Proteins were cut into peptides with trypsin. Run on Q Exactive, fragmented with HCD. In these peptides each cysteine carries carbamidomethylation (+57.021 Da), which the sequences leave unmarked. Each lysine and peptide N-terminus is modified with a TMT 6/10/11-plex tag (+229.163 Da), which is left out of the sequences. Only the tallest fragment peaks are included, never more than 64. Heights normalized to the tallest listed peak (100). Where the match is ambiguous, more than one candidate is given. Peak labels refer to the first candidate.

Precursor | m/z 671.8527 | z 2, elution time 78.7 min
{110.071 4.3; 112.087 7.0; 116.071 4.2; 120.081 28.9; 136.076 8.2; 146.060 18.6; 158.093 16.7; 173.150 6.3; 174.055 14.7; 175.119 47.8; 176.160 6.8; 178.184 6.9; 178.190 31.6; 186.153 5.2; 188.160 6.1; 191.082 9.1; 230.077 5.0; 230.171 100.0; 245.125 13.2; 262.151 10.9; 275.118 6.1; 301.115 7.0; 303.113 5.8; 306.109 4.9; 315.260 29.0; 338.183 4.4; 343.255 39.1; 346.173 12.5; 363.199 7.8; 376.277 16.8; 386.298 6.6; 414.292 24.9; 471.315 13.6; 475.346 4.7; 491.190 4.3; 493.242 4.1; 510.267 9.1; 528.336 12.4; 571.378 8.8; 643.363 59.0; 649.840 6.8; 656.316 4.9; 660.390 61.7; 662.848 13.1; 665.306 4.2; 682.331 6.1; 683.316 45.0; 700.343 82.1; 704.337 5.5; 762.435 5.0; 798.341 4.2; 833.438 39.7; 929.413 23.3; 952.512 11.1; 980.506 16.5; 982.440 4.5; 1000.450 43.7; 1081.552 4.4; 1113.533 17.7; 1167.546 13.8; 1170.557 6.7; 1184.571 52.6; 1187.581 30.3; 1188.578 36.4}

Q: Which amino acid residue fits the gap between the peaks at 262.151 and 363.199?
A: The match is threonine (T): gap 101.048, residue mass 101.048.

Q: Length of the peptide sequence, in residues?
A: Residue count: 10.

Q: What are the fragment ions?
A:
175.119 → y1 +R
262.151 → y2 +S
363.199 → y3 +T
510.267 → y4 +F
700.343 → y5 +W[+3.9949]
929.413 → y8 +GGD
1000.450 → y9 +A
343.255 → b1 +L
414.292 → b2 +A
471.315 → b3 +G
528.336 → b4 +G
643.363 → b5 +D
833.438 → b6 +W[+3.9949]
980.506 → b7 +F
1081.552 → b8 +T
158.093 → y1-17
245.125 → y2-17
346.173 → y3-17
493.242 → y4-17
682.331 → y5-18
683.316 → y5-17
798.341 → y6-17
982.440 → y9-18
315.260 → a1
386.298 → a2
952.512 → a7
662.848 → precursor-18^2+
230.077 → internal GGD
301.115 → internal AGGD
306.109 → internal DW[+3.9949]
112.087 → R-17 immonium
120.081 → F immonium
230.171 → intact tag

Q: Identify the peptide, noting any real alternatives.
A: LAGGDW[+3.9949]FTSR 0.90

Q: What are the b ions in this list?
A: b1, b2, b3, b4, b5, b6, b7 and b8.

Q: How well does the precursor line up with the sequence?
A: That is an error of +2.1 ppm, since the calculated m/z is 671.8513.